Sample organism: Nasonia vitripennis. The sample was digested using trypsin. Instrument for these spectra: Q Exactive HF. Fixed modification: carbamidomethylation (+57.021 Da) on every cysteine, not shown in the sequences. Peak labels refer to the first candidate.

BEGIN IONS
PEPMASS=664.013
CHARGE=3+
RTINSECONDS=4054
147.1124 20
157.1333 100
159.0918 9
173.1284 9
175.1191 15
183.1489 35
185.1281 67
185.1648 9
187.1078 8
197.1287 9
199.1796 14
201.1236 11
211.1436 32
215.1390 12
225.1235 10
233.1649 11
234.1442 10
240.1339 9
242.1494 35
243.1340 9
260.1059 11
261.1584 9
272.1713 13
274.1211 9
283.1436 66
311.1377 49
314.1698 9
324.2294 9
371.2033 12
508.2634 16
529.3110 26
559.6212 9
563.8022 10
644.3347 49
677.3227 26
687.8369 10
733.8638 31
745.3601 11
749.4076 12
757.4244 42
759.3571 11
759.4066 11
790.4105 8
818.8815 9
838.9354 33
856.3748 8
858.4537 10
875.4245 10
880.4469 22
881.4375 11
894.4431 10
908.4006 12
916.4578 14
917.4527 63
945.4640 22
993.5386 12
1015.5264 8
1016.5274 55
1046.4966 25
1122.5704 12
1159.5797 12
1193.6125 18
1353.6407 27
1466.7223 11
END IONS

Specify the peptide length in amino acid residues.
A total of 17 residues.

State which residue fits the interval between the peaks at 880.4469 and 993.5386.
They sit 113.0917 apart, and that matches leucine or isoleucine (L/I) (residue mass 113.0841).

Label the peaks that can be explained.
147.11  y1 +K
234.14  y2 +S
371.20  y3 +H
508.26  y4 +H
749.41  y6 +QL
880.45  y7 +M
993.54  y8 +I
1122.57  y9 +E
1193.61  y10 +A
1353.64  y11 +C
677.32  y11++
1466.72  y12 +I
733.86  y12++
790.41  y13++ +I
838.94  y14++ +P
559.62  y14+++
185.13  b2 +AL
314.17  b3 +E
894.44  y15-H2O++
157.13  a2
324.23  internal PII

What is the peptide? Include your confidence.
ALEPIICAEIMQLHHSK
Probability: 99%